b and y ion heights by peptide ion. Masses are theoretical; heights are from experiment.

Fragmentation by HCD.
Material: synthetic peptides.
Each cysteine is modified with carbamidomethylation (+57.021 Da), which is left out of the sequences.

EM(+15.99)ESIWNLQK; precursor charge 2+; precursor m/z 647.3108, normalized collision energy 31
m=147.113 i=18.0 y1, m=275.171 i=17.0 y2
m=277.085 i=22.0 b2, m=388.255 i=23.0 y3
m=406.128 i=4.0 b3, m=493.160 i=2.0 b4
m=502.298 i=39.0 y4, m=582.790 i=1.0 y9 2+
m=688.378 i=100.0 y5, m=801.462 i=28.0 y6
m=888.494 i=41.0 y7, m=1017.536 i=49.0 y8

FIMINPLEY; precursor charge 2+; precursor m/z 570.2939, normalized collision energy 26
m=182.081 i=100.0 y1, m=261.160 i=37.0 b2
m=311.124 i=25.0 y2, m=392.200 i=15.0 b3
m=505.284 i=24.0 b4, m=521.261 i=32.0 y4
m=619.327 i=48.0 b5, m=716.380 i=38.0 b6
m=829.464 i=18.0 b7, m=958.507 i=16.0 b8

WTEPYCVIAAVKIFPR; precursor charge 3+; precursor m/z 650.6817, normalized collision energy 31
m=175.119 i=8.8 y1, m=272.172 i=7.5 y2
m=288.134 i=13.7 b2, m=330.713 i=3.8 y5 2+
m=419.240 i=16.2 y3, m=451.285 i=8.8 y8 2+
m=507.827 i=12.5 y9 2+, m=532.324 i=17.5 y4
m=557.361 i=3.8 y10 2+, m=637.376 i=27.5 y11 2+
m=660.419 i=27.5 y5, m=718.908 i=21.3 y12 2+
m=759.488 i=18.8 y6, m=767.434 i=100.0 y13 2+
m=830.525 i=26.2 y7, m=831.955 i=13.7 y14 2+
m=882.479 i=8.8 y15 2+, m=901.562 i=57.5 y8
m=1014.646 i=40.0 y9, m=1113.714 i=22.5 y10
m=1273.745 i=16.2 y11

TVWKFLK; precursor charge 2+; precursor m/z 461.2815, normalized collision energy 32
m=147.113 i=20.0 y1, m=201.123 i=28.0 b2
m=260.197 i=10.0 y2, m=361.223 i=13.0 y5 2+
m=387.203 i=2.0 b3, m=407.265 i=52.0 y3
m=410.758 i=8.0 y6 2+, m=535.360 i=23.0 y4
m=662.366 i=5.0 b5, m=721.440 i=100.0 y5
m=775.450 i=3.0 b6, m=820.508 i=4.0 y6

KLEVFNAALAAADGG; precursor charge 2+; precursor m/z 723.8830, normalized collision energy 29
m=133.061 i=29.0 y2, m=242.186 i=4.0 b2
m=248.088 i=57.0 y3, m=319.125 i=25.0 y4
m=371.229 i=8.0 b3, m=390.162 i=29.0 y5
m=401.727 i=20.0 b7 2+, m=437.245 i=51.0 b8 2+
m=461.199 i=22.0 y6, m=470.297 i=23.0 b4
m=493.787 i=98.0 b9 2+, m=529.306 i=100.0 b10 2+
m=564.824 i=29.0 b11 2+, m=574.283 i=11.0 y7
m=600.343 i=3.0 b12 2+, m=617.366 i=11.0 b5
m=645.320 i=4.0 y8, m=657.856 i=1.0 b13 2+
m=686.367 i=2.0 b14 2+, m=731.409 i=9.0 b6
m=802.446 i=25.0 b7, m=873.483 i=90.0 b8
m=986.567 i=71.0 b9, m=1057.604 i=59.0 b10
m=1128.641 i=35.0 b11, m=1199.678 i=18.0 b12
m=1314.705 i=2.0 b13